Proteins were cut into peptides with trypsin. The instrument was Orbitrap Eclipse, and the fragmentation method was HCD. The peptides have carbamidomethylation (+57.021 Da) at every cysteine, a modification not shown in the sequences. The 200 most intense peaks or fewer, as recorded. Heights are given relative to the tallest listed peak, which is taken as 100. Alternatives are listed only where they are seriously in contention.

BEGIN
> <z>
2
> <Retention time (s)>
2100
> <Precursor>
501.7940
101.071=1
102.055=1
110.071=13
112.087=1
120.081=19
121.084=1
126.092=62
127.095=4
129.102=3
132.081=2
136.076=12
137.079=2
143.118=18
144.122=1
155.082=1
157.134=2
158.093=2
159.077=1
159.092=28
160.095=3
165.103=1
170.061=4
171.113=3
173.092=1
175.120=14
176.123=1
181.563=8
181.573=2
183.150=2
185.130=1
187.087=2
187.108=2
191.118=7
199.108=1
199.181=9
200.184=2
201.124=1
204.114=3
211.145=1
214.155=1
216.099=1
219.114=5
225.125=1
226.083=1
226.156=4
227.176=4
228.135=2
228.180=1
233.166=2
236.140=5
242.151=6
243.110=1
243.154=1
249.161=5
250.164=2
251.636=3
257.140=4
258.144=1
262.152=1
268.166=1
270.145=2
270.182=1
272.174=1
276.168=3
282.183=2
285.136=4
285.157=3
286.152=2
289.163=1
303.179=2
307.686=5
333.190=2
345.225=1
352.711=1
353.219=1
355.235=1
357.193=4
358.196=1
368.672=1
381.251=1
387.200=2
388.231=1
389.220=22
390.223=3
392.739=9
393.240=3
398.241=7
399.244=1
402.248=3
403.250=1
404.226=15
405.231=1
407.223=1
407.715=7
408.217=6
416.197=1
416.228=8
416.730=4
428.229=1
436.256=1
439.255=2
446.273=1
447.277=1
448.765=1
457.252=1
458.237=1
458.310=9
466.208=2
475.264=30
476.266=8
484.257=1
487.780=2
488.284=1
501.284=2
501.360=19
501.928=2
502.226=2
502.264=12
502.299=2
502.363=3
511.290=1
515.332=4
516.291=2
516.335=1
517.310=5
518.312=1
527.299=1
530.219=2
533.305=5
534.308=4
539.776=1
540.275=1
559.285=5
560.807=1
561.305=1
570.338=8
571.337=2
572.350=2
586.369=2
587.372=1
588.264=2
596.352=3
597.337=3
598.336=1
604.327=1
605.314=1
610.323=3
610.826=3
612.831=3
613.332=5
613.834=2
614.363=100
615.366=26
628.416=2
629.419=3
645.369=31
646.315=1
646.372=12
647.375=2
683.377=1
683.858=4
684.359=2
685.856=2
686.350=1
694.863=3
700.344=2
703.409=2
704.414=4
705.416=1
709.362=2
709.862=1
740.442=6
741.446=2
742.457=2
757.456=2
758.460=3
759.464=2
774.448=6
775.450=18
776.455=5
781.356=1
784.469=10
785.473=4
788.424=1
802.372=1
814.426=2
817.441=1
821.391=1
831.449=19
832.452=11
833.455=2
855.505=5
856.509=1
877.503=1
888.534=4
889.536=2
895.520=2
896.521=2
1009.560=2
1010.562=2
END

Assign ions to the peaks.
112.087,R-NH3 immonium
120.081,F immonium
121.084,F immonium isotope
126.092,K(ac)-NH3 immonium
127.095,K(ac)-NH3 immonium isotope
143.118,K(ac) immonium
144.122,K(ac) immonium isotope
158.093,y1-NH3
175.120,y1
176.123,y1 isotope
191.118,a2
219.114,b2
262.152,y2
282.183,internal PIA
307.686,y6++
333.190,y3
353.219,internal PIAA
381.251,internal K[Acetyl]PI
387.200,y4-NH3
389.220,b3
390.223,b3 isotope
392.739,y7++
393.240,y7++ isotope
404.226,y4
405.231,y4 isotope
517.310,y5
518.312,y5 isotope
596.352,y6-H2O
597.337,y6-NH3
598.336,y6-NH3 isotope
614.363,y6
615.366,y6 isotope
784.469,y7
785.473,y7 isotope
855.505,y8
856.509,y8 isotope

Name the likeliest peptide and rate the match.
FAK[Acetyl]PIAASR, 99%
Probable co-eluting peptide: LYSQNHEILLNR, charge 3, m/z 500.61; its peaks: y2 289.163, y3 402.248, y4 515.332, y5 628.416, y6 757.456